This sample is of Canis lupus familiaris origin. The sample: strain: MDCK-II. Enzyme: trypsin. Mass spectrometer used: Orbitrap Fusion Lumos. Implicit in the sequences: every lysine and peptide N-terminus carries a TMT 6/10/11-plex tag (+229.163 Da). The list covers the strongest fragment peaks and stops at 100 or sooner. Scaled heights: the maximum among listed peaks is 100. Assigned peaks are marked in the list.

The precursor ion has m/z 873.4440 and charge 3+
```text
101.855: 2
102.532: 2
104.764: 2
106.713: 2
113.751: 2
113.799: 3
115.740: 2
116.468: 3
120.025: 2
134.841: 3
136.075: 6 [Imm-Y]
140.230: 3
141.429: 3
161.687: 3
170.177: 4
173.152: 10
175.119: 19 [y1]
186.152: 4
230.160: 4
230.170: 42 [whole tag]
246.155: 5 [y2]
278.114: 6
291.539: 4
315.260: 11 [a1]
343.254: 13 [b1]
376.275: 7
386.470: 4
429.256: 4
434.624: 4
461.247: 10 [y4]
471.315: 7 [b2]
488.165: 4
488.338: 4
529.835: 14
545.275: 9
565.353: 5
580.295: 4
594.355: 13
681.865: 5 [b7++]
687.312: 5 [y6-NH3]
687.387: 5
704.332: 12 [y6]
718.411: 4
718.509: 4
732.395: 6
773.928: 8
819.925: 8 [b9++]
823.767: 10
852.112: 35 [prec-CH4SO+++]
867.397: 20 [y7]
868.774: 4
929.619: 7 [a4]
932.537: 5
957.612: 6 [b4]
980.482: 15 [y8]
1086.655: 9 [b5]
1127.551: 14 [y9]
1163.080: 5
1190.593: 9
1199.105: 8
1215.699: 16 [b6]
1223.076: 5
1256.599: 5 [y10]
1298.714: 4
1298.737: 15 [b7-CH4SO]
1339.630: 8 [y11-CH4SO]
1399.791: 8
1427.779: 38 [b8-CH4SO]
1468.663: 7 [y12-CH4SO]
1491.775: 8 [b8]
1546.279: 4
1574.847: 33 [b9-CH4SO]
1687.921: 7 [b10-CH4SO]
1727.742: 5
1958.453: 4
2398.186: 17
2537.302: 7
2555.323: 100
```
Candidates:
#1 LQKEEEM(+15.99)EFIYNENTAR (0.99)
Modifications: oxidation on M7
Formula: C108[13C]8H182N26[15N]2O38S
Mass error: +0.1 ppm
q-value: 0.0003
Source protein: Isoleucine--tRNA ligase, cytoplasmic (IARS1, A0A8C0M0E3)
Position in protein: 670-686
Protein's organism: Canis lupus